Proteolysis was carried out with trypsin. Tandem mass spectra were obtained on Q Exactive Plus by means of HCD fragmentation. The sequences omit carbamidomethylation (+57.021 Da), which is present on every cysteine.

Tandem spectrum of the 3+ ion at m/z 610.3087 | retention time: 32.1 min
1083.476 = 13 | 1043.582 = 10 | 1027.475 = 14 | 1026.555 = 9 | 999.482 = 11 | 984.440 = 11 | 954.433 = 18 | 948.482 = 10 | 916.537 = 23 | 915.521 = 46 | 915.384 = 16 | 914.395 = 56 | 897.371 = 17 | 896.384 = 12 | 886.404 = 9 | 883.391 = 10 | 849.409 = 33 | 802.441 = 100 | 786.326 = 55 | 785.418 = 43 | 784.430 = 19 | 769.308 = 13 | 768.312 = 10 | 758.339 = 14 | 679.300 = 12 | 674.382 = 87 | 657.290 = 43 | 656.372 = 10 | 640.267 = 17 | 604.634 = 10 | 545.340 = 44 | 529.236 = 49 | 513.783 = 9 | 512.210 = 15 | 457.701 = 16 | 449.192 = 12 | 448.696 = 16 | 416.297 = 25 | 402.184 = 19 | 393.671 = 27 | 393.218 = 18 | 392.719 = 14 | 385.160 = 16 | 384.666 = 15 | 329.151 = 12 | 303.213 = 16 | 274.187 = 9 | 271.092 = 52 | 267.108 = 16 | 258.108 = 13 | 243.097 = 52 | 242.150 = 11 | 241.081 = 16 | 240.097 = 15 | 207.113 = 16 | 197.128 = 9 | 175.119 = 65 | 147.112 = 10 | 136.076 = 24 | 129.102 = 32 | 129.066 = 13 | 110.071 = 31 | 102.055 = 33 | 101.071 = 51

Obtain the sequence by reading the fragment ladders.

The precursor's neutral mass is 1827.904 Da, given m/z 610.3087 and charge 3+.

Starting from water plus a proton (19.018), the y series reads from the C-terminus:
y1 175.119: +156.101 = R
y2 303.213: +128.094 = K
y3 416.297: +113.084 = L/I
y4 545.340: +129.043 = E
y5 674.382: +129.042 = E
y6 802.441: +128.059 = Q
y7 915.521: +113.080 = L/I
y8 1043.582: +128.061 = Q
Subtracting the last y ion from MH+: 785.33 = a stretch of undetermined residues

Series: b; read from: N-terminus; start: a proton (1.007):
b(n) 529.236: +528.229 = a stretch of undetermined residues
b(n) 657.290: +128.054 = Q
b(n) 914.395: +257.105 = tentatively A + W, or E + Q, order unknown
b(n) 1027.475: +113.080 = L/I

From b 657.290, y 1043.582 and the neutral mass: 129.05 = E

Reading, N- to C-terminus: <528.229>QEQLQEELKR (unresolved stretches are given as masses). L stands for leucine or isoleucine, which have the same mass.

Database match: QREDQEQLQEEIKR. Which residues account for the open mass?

QRED accounts for the 528.229 gap (calc. 528.229).
Its calculated mass is 1827.908 Da, and the precursor gives 1827.904.

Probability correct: 99%
Fragment annotation: a1+ (101.071) | imm E (102.055) | y1+ (175.119) | int QE-H2O (240.097) | int QL (242.150) | int QE (258.108) | y2+ (303.213) | b5++ (329.151) | b6-H2O++ (384.666) | b6-NH3++ (385.160) | y6-H2O++ (392.719) | b6++ (393.671) | y3+ (416.297) | b7-H2O++ (448.696) | b7-NH3++ (449.192) | b7++ (457.701) | b4-NH3+ (512.210) | y8-NH3++ (513.783) | b4+ (529.236) | y4+ (545.340) | parent-NH3+++ (604.634) | b5-NH3+ (640.267) | y5-H2O+ (656.372) | b5+ (657.290) | y5+ (674.382) | b6-NH3+ (769.308) | y6-H2O+ (784.430) | y6-NH3+ (785.418) | y6+ (802.441) | a7+ (886.404) | b7-H2O+ (896.384) | b7-NH3+ (897.371) | b7+ (914.395) | y7+ (915.521) | a8+ (999.482) | y8-NH3+ (1026.555) | b8+ (1027.475) | y8+ (1043.582)